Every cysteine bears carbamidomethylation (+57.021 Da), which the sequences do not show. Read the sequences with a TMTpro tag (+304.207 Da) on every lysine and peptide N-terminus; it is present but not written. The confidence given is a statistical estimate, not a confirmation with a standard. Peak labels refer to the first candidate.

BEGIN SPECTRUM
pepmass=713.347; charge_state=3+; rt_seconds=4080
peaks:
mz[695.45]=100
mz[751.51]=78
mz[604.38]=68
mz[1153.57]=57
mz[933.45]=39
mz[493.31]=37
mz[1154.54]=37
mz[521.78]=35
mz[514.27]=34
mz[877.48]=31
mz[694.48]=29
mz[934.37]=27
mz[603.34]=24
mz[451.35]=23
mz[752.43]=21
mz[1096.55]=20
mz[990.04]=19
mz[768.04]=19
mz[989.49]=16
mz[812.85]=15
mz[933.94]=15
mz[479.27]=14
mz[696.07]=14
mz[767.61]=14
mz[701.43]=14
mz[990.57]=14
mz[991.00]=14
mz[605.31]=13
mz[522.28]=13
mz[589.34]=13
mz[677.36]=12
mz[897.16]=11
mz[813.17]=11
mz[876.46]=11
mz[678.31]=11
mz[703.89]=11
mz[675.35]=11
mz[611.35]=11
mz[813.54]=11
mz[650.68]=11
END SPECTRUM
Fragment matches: 493.31 (b6++); 514.27 (y4); 521.78 (b7++); 603.34 (b8++); 604.38 (b3); 605.31 (b3 M+1); 611.35 (y5-H2O); 675.35 (b10++); 694.48 (y12++); 751.51 (b4); 752.43 (b4 M+1); 768.04 (y13++); 812.85 (b12++); 876.46 (y7); 877.48 (b13++); 933.45 (y8); 933.94 (b14++); 1096.55 (y9); 1153.57 (y10); 1154.54 (y10 M+1)
Putative peptide: VAEFPHGYGSCDEIPR
ID confidence: 99%
Mods: only the fixed ones; Elemental formula: C88[13C]7H141N23[15N]2O29S; Calculated monoisotopic mass: 2137.0223 Da; Backbone bonds with an ion: 10 of 15; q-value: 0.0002; Source protein: Peroxidasin homolog (PXDN, Q92626); Position in protein: 1291-1306; Species: Homo sapiens; Neutral mass: 2137.019 Da

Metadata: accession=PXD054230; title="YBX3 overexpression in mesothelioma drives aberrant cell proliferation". The biological source of the sample is Homo sapiens. Sample conditions: material: cultured cells; extract: OOPS interface (RNA-bound proteins); mixed conditions: mesothelioma patient-derived cell lines 7T, 8T, 13T and healthy primary control cells. For digestion, trypsin was used. The instrument was Orbitrap Fusion Lumos, and the fragmentation method was CID. Expect fragment mass errors of up to 0.5 m/z.